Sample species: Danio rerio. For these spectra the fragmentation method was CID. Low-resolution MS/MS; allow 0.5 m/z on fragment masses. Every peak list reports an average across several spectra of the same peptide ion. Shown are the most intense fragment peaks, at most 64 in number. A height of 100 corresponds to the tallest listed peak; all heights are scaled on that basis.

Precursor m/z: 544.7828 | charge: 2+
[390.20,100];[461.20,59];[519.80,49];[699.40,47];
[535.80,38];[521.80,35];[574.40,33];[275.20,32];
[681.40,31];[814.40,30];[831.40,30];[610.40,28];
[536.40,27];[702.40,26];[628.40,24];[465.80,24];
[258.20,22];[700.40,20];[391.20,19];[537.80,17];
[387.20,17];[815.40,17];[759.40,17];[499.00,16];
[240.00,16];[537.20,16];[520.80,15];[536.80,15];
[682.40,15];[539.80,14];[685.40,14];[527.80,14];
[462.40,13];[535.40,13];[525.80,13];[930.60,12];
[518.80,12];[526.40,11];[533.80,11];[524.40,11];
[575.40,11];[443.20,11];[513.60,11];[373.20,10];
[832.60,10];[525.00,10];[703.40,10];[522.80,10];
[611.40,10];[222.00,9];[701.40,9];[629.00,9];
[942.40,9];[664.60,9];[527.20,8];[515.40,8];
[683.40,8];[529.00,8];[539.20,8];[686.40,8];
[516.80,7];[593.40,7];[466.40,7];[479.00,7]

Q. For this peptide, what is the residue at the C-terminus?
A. K (lysine).

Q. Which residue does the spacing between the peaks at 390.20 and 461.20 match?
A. The two peaks differ by 71.00; this matches alanine (A), residue mass 71.04.

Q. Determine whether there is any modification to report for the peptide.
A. No, none.

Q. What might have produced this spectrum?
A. {"ASVEQIADQK": "99%"}

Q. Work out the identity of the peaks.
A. 258.20 [b3+], 275.20 [y2+], 373.20 [y3-NH3+], 387.20 [b4+], 390.20 [y3+], 391.20 [y3+ isotope], 443.20 [y4-H2O+], 461.20 [y4+], 462.40 [y4+ isotope], 465.80 [y8++], 515.40 [b5+], 535.80 [prec-H2O++], 574.40 [y5+], 575.40 [y5+ isotope], 610.40 [b6-H2O+], 611.40 [b6-H2O+ isotope], 628.40 [b6+], 681.40 [b7-H2O+], 685.40 [y6-NH3+], 686.40 [y6-NH3+ isotope], 699.40 [b7+], 700.40 [b7+ isotope], 702.40 [y6+], 703.40 [y6+ isotope], 814.40 [b8+], 815.40 [b8+ isotope], 831.40 [y7+], 832.60 [y7+ isotope], 930.60 [y8+], 942.40 [b9+]

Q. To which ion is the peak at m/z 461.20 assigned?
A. That peak, m/z 461.20, is y4+: the last 4 residues (ADQK), charge 1+.

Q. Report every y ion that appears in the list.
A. y2, y3, y4, y5, y6, y7 and y8.